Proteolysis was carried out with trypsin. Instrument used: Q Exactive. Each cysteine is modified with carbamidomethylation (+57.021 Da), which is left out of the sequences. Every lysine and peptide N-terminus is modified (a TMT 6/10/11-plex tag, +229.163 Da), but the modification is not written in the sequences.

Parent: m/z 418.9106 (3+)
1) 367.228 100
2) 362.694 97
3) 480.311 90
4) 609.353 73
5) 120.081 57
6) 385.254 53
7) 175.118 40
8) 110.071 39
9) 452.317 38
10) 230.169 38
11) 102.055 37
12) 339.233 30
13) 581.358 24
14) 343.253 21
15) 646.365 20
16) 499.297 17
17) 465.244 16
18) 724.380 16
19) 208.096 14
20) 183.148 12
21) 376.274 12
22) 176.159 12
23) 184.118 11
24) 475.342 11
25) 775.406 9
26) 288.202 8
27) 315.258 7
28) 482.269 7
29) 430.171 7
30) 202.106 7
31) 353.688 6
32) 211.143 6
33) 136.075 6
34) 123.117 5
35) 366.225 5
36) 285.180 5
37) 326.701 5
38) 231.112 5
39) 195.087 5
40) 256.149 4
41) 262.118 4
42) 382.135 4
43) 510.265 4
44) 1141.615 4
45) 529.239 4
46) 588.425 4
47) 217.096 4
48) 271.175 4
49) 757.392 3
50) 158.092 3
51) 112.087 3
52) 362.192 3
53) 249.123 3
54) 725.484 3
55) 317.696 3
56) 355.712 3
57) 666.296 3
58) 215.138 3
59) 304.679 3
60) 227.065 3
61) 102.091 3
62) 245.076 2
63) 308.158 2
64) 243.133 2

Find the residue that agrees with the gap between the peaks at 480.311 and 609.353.
A difference of 129.042 is observed; it matches glutamate (E), residue mass 129.043.

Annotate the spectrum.
102.055 (immonium E); 110.071 (immonium H); 112.087 (immonium R-NH3); 120.081 (immonium F); 158.092 (y1-NH3); 175.118 (y1); 183.148 (int(PI-CO)); 184.118 (b1^2+); 211.143 (int(PI)); 215.138 (int(IE-CO)); 230.169 (intact tag); 243.133 (int(IE)); 262.118 (int(FN)); 271.175 (y2-NH3); 288.202 (y2); 339.233 (a1); 367.228 (b1); 385.254 (y3); 452.317 (a2); 480.311 (b2); 482.269 (y4-NH3); 499.297 (y4); 581.358 (a3); 609.353 (b3); 646.365 (y5); 757.392 (y6-H2O); 775.406 (y6)

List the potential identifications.
- HIEFNPIR [near certain]

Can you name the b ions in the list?
b1, b2 and b3.